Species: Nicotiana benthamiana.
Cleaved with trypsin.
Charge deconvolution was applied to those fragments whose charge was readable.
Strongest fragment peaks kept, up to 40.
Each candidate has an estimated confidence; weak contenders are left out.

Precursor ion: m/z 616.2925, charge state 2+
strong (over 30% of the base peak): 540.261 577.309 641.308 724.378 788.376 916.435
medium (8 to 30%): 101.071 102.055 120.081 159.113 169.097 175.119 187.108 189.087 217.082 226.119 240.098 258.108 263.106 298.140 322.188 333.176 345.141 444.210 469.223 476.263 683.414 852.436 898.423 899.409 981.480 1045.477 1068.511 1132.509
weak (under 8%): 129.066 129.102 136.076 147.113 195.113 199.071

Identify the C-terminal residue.
R, that is, arginine.

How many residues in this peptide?
A total of 10 residues.

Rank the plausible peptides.
VSEQFTAM(+15.99)FR - confident

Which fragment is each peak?
Imm-Q at 101.071 | Imm-E at 102.055 | Imm-F at 120.081 | a2 at 159.113 | b2-H2O at 169.097 | y1 at 175.119 | b2 at 187.108 | internal-SE-CO at 189.087 | internal-SE-H2O at 199.071 | internal-SE at 217.082 | internal-EQ-H2O at 240.098 | internal-EQ at 258.108 | b3-H2O at 298.140 | y2 at 322.188 | internal-SEQ at 345.141 | b4 at 444.210 | y3 at 469.223 | y4-CH4SO at 476.263 | y4 at 540.261 | y5-CH4SO at 577.309 | y5 at 641.308 | y6-CH4SO at 724.378 | y6 at 788.376 | y7-CH4SO at 852.436 | y7-H2O at 898.423 | y7-NH3 at 899.409 | y7 at 916.435 | y8-CH4SO at 981.480 | y8 at 1045.477 | y9-CH4SO at 1068.511 | y9 at 1132.509